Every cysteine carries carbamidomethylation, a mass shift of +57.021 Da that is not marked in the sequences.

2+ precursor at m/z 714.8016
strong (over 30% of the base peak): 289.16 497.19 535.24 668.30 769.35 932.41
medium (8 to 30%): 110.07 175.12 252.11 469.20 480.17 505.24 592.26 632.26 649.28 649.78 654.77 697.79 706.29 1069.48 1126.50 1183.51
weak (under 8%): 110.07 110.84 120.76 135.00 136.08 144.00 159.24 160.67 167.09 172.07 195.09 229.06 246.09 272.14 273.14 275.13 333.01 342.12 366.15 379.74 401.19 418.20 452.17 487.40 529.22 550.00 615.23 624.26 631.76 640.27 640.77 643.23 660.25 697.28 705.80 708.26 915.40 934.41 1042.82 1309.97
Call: MNGGHYTYSENR, 0.99
Modified residues: none; Formula: C59H85N19O21S; Precursor error: -0.1 ppm; Organism: Homo sapiens; Neutral mass: 1427.589 Da
Assignments: 932.41 [y7+]; 769.35 [y6+]; 668.30 [y5+]; 289.16 [y2+]; 497.19 [b5+]; 535.24 [y8++]; 632.26 [a6+]; 110.07 [immonium H]; 505.24 [y4+]; 706.29 [precursor-NH3++]; 469.20 [a5+]; 592.26 [y10++]; 649.78 [y11++ 13C]; 649.28 [y11++]; 1069.48 [y8+]; 175.12 [y1+]; 1183.51 [y10+]; 252.11 [int(GGH)]; 480.17 [b5-NH3+]; 1126.50 [y9+]; 272.14 [y2-NH3+]; 660.25 [b6+]; 705.80 [precursor-H2O++]; 366.15 [int(NGGH)]; 640.77 [y11-NH3++]; 643.23 [b6-NH3+]; 246.09 [b2+]; 418.20 [y3+]; 640.27 [y11-H2O++]; 195.09 [int(GH)]; 167.09 [int(GH-CO)]; 401.19 [y3-NH3+]; 136.08 [immonium Y]; 342.12 [b4-H2O+]; 229.06 [b2-NH3+]; 172.07 [int(NG)]

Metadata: Sample species: Homo sapiens. Fragmentation by HCD.